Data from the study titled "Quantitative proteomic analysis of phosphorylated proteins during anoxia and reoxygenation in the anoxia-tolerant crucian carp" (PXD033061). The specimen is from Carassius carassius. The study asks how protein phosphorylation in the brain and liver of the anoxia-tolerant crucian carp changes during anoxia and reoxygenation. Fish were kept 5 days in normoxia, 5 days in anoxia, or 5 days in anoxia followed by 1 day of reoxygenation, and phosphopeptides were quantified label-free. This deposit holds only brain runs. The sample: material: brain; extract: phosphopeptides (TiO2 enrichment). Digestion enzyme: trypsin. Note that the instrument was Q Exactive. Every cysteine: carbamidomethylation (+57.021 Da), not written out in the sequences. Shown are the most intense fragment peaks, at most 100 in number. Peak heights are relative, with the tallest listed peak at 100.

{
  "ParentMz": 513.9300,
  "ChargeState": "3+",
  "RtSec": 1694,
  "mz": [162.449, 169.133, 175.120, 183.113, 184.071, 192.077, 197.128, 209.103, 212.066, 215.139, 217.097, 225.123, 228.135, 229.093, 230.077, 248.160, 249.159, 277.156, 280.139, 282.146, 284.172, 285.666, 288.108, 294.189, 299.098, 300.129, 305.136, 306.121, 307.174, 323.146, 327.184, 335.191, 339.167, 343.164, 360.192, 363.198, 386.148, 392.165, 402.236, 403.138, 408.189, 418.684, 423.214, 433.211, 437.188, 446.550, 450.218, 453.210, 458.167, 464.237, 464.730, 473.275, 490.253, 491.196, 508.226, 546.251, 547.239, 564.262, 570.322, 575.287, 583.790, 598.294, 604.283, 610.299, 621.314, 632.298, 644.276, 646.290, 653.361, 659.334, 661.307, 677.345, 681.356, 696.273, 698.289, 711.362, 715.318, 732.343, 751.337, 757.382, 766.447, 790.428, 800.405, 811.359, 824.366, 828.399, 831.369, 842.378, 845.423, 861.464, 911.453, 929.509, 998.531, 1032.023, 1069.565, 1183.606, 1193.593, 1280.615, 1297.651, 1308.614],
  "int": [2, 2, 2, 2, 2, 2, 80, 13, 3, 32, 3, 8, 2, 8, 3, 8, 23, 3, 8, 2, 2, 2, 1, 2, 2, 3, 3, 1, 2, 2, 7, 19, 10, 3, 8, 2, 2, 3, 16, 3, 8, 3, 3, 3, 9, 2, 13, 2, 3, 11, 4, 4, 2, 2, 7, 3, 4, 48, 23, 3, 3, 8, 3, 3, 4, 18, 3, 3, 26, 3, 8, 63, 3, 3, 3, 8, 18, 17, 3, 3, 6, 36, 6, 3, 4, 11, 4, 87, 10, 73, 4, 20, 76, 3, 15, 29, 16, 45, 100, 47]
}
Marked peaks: y2 (248.16); y3 (335.19); y4 (450.22); y5 (564.26); y6 (677.35); y7 (790.43); y8 (861.46); y9 (998.53); y10 (1069.57); y11 (1183.61); y12 (1297.65); y4-NH3(2+) (217.10); y5-H2O (546.25); y5-NH3 (547.24); y6-H2O (659.33); y11-NH3(2+) (583.79); y12-NH3 (1280.62); b2-H2O (225.12); b3-H2O (339.17); b4-H2O (453.21); b6-H2O (661.31); b7-H2O (732.34); b8-H2O (845.42); b8-H2O(2+) (423.21); a2 (215.14); int(AH) (209.10); int(IN) (228.14); int(NN) (229.09); int(ND) (230.08); int(AHA) (280.14); int(NNA) (300.13); int(NAH) (323.15); int(NNAH) (437.19)
Likeliest peptide: EINNAHAILNDSTK
Certainty: very high, 99%
Modifications: none
Elemental formula: C64H106N20O24
Calculated mass: 1538.7689 Da
Precursor mass error: -0.5 ppm
Intensity explained: 54%
Bonds covered: 11 of 13
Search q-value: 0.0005
Source protein: DnaJ homolog subfamily C member 5 (LOC113076448, A0A6P6N773)
Neutral mass: 1538.768 Da
Residues the ladder does not order: E1-I2, T13-K14